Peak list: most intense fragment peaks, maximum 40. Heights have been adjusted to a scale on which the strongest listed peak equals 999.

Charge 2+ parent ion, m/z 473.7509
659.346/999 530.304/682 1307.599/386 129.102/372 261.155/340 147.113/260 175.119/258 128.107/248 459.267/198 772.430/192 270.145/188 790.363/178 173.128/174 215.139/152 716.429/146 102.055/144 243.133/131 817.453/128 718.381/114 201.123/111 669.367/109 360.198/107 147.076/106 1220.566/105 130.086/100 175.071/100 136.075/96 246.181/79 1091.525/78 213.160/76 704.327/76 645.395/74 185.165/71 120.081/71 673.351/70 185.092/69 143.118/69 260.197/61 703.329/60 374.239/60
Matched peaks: Imm-E = 102.055, a2+ = 147.076, internal SI-CO = 173.128, b2+ = 175.071, y1+ = 175.119, internal SI = 201.123, internal IE-CO = 215.139, internal IE = 243.133, b3-H2O+ = 270.145, y3+ = 360.198, y4+ = 459.267, y5+ = 530.304, y6+ = 659.346, y7+ = 772.430
Best match: SSIEAVNAR [0.99]
Monoisotopic mass: 945.4880 Da; Error: -0.8 ppm; Share of listed intensity explained: 50%; Observed mass: 945.487 Da; Stretches of unproven order: N7-A8

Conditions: In terms of species, the sample is from Nicotiana benthamiana. Recorded for this sample: material: leaf nuclear fractions and isolated Cajal bodies; extract: fluorescence-activated sorted nuclei and particles, crosslink reversed; method: label-free, Orbitrap Exploris 480, top20 HCD; pooled peak list. Proteins were subjected to digestion with trypsin. Peaks come from MaxQuant's processed lists, in which most multiply charged fragments are given as 1+.